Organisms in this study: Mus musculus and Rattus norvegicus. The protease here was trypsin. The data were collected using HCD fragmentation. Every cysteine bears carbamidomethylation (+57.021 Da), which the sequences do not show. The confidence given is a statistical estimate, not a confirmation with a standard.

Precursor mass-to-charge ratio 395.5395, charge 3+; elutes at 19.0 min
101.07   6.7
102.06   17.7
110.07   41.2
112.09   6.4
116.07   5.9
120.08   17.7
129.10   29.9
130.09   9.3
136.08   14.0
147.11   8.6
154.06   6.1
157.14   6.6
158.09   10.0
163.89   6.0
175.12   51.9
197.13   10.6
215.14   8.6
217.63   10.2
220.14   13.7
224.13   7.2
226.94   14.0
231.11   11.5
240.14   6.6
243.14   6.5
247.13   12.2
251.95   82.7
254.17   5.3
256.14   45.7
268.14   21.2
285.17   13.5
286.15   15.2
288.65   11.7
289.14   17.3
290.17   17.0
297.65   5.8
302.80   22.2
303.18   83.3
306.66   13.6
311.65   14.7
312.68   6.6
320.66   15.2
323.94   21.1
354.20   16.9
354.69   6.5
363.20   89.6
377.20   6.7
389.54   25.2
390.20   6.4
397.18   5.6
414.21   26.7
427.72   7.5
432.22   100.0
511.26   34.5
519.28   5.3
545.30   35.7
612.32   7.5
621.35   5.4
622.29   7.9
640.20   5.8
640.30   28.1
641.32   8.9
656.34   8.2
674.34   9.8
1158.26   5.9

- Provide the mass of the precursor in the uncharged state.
  The m/z less the proton mass (1.00728), all multiplied by 3, is 1183.597 Da.

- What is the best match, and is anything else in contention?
  (-17.03)-QRKDELEQR, probability 99%

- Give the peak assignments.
  175.12  y(1)
303.18  y(2)
432.22  y(3)
545.30  y(4)
674.34  y(5)
268.14  b(2)
511.26  b(4)
256.14  b(4)^2
640.30  b(5)
320.66  b(5)^2
377.20  b(6)^2
158.09  y(1)-NH3
285.17  y(2)-H2O
286.15  y(2)-NH3
414.21  y(3)-H2O
656.34  y(5)-H2O
247.13  b(4)-H2O^2
622.29  b(5)-H2O
311.65  b(5)-H2O^2
240.14  a(2)
389.54  parent-H2O^3
215.14  internal EL-CO
243.14  internal EL
101.07  imm(Q)
102.06  imm(E)
112.09  imm(R-NH3)

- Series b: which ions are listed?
  b2, b4, b5 and b6.

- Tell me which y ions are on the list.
  y1, y2, y3, y4 and y5.